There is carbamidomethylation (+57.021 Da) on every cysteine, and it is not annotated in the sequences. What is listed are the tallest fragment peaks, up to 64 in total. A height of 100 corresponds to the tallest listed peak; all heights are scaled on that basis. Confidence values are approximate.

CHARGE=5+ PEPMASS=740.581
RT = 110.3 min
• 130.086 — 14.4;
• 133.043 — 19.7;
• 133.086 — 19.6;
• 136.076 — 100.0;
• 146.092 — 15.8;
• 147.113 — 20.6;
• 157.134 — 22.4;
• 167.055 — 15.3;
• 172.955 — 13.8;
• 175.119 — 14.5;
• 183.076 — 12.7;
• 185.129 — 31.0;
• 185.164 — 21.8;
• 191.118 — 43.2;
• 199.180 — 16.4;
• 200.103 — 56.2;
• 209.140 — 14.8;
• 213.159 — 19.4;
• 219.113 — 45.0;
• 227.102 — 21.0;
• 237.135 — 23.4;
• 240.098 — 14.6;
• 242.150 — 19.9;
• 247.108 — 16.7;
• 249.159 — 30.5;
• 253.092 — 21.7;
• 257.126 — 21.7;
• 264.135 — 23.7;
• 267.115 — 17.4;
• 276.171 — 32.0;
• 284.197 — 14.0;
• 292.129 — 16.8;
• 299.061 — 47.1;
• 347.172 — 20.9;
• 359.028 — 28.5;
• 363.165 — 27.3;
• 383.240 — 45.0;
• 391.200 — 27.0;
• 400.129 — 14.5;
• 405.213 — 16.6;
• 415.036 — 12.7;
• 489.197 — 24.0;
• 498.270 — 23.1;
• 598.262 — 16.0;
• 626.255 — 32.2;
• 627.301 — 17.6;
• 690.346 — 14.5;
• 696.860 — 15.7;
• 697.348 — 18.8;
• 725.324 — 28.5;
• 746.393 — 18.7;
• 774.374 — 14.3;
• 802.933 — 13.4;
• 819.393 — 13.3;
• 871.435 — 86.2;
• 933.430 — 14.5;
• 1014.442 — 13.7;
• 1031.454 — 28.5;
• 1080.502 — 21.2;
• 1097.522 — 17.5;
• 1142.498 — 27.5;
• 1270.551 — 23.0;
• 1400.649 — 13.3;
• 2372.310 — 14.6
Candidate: FKDLGEENFKALVLIAFAQYLQQCPFEDHVK picked at isotope +1, probable
Chemical formula: C172H257N41O48S
Calculated monoisotopic mass: 3696.8650 Da
Intensity explained: 51%
Source protein: Albumin (ALB, P02768)
Species: Homo sapiens
Observed mass: 3697.869 Da (M+1 peak)
Identified fragments: 136.076 [Imm-Y] | 871.435 [y7] | 383.240 [y3] | 626.255 [internal PFEDH] | 276.171 [b2] | 725.324 [internal PFEDHV] | 1031.454 [y8] | 1142.498 [y9-NH3] | 363.165 [internal AQY] | 391.200 [b3] | 489.197 [internal PFED] | 498.270 [y4] | 1270.551 [y10-NH3] | 1080.502 [b9] | 347.172 [internal FAQ] | 147.113 [y1] | 133.043 [Imm-C(cam)] | 746.393 [b13++] | 627.301 [y5] | 405.213 [internal QYL] | 696.860 [b12++] | 690.346 [b6] | 933.430 [b8] | 130.086 [y1-NH3] | 774.374 [y6] | 284.197 [internal ALV] | 1014.442 [y8-NH3] | 802.933 [b14++] | 1400.649 [y11] | 819.393 [b7]

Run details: The sample under study is from Homo sapiens. Sample conditions: material: aqueous humor; method: label-free shotgun LC-MS/MS, Q Exactive. Protein digestion was performed with trypsin. Fragment ions were generated by HCD.